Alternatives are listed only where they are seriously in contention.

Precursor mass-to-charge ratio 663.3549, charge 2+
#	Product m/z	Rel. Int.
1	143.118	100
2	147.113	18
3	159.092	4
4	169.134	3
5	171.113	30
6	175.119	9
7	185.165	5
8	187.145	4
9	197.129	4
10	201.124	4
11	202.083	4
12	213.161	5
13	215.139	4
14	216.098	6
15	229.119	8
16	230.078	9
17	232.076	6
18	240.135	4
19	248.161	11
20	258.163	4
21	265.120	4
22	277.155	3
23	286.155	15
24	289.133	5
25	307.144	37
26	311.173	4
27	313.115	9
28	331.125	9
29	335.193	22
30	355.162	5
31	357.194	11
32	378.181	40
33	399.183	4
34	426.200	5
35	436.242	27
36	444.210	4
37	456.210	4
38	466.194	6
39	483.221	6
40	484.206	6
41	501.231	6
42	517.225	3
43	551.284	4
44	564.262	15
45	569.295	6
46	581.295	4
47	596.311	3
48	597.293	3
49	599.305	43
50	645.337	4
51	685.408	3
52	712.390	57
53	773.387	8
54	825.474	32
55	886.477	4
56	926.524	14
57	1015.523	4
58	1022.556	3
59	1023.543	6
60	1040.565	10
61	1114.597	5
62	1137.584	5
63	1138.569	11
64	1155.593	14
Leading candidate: GLDNTIIYTSTK
Confidence: 0.99
Elemental formula: C58H96N14O21
Theoretical neutral mass: 1324.6874 Da
Intensity explained: 69%
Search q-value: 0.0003
Organism: Bombyx mori
Stretches of unproven order: G1-L2
Peak identities: y1 147.113, y2 248.161, y3 335.193, y4 436.242, y5 599.305, y6 712.390, y7 825.474, y8 926.524, y9 1040.565, y10 1155.593, b2 171.113, b5 501.231, y5-H2O 581.295, y9-H2O 1022.556, y9-NH3 1023.543, y10-H2O 1137.584, y10-NH3 1138.569, y10-H2O 2+ 569.295, b5-H2O 483.221, b5-NH3 484.206, b6-H2O 596.311, b6-NH3 597.293, a2 143.118, internal TI-CO 187.145, internal TI-H2O 197.129, internal LD-CO 201.124, internal DN-CO 202.083, internal TI 215.139, internal NT 216.098, internal LD 229.119, internal DN 230.078, internal YT 265.120, internal IY 277.155, internal DNT-H2O 313.115, internal DNT 331.125, internal LDNT 444.210

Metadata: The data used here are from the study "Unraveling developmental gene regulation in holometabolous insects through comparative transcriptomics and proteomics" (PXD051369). Organism(s): Bombyx mori. Sample conditions: material: whole animal; time: pupa, day 3 post-pupation; stage: pupa. Proteolysis: trypsin. Fragmentation: HCD; instrument: Orbitrap Exploris 480.